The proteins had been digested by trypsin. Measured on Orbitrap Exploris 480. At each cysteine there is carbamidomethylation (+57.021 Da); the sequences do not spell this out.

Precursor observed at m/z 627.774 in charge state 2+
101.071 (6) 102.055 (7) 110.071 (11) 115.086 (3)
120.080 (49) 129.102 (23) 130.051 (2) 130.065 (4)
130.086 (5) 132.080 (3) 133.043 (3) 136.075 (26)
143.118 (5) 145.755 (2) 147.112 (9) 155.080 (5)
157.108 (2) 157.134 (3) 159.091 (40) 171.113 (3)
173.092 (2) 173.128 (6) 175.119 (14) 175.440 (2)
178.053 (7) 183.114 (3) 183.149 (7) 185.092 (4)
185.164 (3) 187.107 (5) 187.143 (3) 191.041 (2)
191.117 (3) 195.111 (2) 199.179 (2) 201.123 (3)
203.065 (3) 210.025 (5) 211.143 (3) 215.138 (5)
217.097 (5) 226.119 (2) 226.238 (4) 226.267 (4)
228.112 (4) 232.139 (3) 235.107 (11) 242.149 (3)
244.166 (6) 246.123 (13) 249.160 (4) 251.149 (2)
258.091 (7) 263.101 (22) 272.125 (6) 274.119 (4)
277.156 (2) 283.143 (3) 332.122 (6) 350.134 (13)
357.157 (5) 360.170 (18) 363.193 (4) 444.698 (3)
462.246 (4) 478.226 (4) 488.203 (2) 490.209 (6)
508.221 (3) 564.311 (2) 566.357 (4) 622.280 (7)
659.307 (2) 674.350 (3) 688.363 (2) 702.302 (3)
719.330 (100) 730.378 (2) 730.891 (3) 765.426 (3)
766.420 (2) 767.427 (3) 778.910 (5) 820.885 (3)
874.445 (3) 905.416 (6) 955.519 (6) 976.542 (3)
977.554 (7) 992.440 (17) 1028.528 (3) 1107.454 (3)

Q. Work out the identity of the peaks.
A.
175.119 y1 +R
232.139 y2 +G
462.246 y4 +VM
622.280 y5 +C
719.330 y6 +P
360.170 y6++
905.416 y7 +W
992.440 y8 +S
1107.454 y9 +D
263.101 b2 +FD
350.134 b3 +S
157.108 y1-H2O
702.302 y6-NH3
444.698 y7-NH3++
488.203 y8-NH3++
332.122 b3-H2O
235.107 a2
203.065 int(DS)
246.123 int(SW-CO)
258.091 int(PC)
274.119 int(SW)
357.157 int(PCV)
120.080 Imm-F
133.043 Imm-C(cam)
159.091 Imm-W

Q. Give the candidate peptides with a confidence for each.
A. FDSWPCVMGR
Confidence in the match: secure

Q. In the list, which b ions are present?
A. b2 and b3.

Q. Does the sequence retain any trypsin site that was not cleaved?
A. None.

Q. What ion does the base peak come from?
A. At m/z 719.330: y6, corresponding to the last 6 residues (PCVMGR), charge 1+.

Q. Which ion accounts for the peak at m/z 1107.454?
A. m/z 1107.454 represents y9, namely the last 9 residues (DSWPCVMGR), charge 1+.